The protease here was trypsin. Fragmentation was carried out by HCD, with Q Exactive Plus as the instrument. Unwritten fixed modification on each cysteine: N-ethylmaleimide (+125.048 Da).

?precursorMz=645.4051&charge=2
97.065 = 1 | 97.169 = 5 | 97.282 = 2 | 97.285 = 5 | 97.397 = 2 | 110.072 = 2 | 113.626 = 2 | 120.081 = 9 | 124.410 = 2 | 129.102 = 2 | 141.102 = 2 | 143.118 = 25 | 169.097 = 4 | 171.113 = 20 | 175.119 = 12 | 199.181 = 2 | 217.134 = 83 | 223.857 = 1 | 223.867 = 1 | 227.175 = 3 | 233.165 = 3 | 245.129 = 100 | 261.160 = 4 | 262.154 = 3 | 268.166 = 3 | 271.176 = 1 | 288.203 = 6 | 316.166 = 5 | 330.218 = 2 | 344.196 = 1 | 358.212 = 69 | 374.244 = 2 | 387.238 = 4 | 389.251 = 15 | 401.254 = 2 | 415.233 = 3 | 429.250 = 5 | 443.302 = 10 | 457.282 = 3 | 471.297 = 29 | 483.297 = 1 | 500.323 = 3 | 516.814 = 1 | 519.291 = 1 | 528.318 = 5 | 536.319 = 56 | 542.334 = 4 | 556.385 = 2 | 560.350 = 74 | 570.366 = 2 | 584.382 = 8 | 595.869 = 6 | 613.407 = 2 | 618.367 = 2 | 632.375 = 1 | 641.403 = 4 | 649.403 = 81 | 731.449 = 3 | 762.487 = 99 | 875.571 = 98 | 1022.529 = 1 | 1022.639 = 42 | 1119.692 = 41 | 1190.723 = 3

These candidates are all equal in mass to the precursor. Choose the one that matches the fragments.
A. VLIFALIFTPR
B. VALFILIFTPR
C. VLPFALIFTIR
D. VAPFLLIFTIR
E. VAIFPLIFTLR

Choice D, VAPFLLIFTIR. Per candidate, the matched b and y ions number 3 for A, 6 for B, 11 for C, 17 for D and 13 for E.

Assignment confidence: 99%
Peak annotations: 175.119: y1; 288.203: y2; 389.251: y3; 536.319: y4; 649.403: y5; 762.487: y6; 875.571: y7; 1022.639: y8; 1119.692: y9; 560.350: y9^2; 1190.723: y10; 595.869: y10^2; 171.113: b2; 268.166: b3; 415.233: b4; 528.318: b5; 641.403: b6; 271.176: y2-NH3; 519.291: y4-NH3; 632.375: y5-NH3; 143.118: a2; 387.238: a4; 500.323: a5; 613.407: a6; 141.102: AP-CO internal; 169.097: AP internal; 199.181: LL-CO internal; 217.134: PF-CO internal; 227.175: LL internal; 233.165: FL-CO internal; 245.129: PF internal; 261.160: FL internal; 316.166: APF internal; 358.212: PFL internal; 374.244: FLL internal; 429.250: APFL internal; 471.297: PFLL internal; 584.382: PFLLI internal; 731.449: PFLLIF internal; 120.081: F immonium